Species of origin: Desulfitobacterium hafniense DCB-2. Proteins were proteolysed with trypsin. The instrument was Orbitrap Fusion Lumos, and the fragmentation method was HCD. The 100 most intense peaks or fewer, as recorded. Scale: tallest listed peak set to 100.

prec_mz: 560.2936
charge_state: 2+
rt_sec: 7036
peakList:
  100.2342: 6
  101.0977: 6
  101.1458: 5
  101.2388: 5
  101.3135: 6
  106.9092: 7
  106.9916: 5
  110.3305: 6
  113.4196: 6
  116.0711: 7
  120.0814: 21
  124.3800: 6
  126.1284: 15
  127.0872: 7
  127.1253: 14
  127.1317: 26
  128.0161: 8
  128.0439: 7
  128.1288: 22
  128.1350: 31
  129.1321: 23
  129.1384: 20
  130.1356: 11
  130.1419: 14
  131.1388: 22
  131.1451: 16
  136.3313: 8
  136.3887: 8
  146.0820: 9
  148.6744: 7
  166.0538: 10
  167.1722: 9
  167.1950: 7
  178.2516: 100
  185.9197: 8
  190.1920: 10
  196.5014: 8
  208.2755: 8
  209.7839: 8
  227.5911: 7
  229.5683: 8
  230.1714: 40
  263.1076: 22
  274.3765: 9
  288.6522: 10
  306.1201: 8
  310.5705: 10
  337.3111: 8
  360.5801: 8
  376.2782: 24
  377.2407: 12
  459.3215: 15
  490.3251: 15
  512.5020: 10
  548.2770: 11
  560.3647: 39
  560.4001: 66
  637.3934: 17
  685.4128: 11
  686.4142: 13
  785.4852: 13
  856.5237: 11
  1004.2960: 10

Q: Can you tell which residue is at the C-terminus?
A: M (methionine).

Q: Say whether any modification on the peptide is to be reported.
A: Yes. Present: a TMT 6/10/11-plex tag on the N-terminus and oxidation on M7.

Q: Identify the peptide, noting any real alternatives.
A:
1. (+229.16)-FLFYGPM(+15.99)	0.98

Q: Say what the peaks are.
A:
| m/z | ion |
|---|---|
| 120.08 | imm(F) |
| 126.13 | reporter ion |
| 127.13 | reporter ion |
| 127.13 | reporter ion |
| 128.13 | reporter ion |
| 128.14 | reporter ion |
| 129.13 | reporter ion |
| 129.14 | reporter ion |
| 130.14 | reporter ion |
| 130.14 | reporter ion |
| 131.14 | reporter ion |
| 131.15 | reporter ion |
| 166.05 | y1+ |
| 230.17 | cleaved tag |
| 263.11 | y2+ |
| 377.24 | b1+ |
| 490.33 | b2+ |
| 637.39 | b3+ |

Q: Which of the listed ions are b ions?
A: b1, b2 and b3.